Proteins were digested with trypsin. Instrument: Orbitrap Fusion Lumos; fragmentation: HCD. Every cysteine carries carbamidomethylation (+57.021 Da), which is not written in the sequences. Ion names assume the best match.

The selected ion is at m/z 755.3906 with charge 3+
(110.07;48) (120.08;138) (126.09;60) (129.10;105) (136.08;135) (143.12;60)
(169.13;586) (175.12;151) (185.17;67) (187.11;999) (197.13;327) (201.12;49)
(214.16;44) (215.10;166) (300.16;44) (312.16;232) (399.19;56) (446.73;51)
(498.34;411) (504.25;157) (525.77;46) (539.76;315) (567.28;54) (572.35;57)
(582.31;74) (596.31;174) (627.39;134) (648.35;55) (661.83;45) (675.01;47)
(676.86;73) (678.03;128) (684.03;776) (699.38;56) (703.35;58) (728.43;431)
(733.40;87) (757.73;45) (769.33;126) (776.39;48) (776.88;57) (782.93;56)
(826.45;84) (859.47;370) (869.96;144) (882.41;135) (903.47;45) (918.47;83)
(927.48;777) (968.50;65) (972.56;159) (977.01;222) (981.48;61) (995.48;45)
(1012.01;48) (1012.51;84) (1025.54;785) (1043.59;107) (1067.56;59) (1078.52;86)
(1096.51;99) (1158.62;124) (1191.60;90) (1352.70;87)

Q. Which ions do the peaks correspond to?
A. 175.12 -> y1, 498.34 -> y4, 627.39 -> y5, 728.43 -> y6, 859.47 -> y7, 972.56 -> y8, 1043.59 -> y9, 1158.62 -> y10, 648.35 -> y11^2, 1352.70 -> y12, 676.86 -> y12^2, 733.40 -> y13^2, 782.93 -> y14^2, 826.45 -> y15^2, 869.96 -> y16^2, 927.48 -> y17^2, 977.01 -> y18^2, 1025.54 -> y19^2, 684.03 -> y19^3, 215.10 -> b2, 312.16 -> b3, 703.35 -> b14^2, 918.47 -> y17-H2O^2, 968.50 -> y18-NH3^2, 187.11 -> a2, 169.13 -> int(VP-CO), 197.13 -> int(VP), 300.16 -> int(DAL), 399.19 -> int(PVDS), 110.07 -> imm. H

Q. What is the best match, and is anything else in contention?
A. DVPVDSSVLGHDALMTEPIIR
Certainty: 99%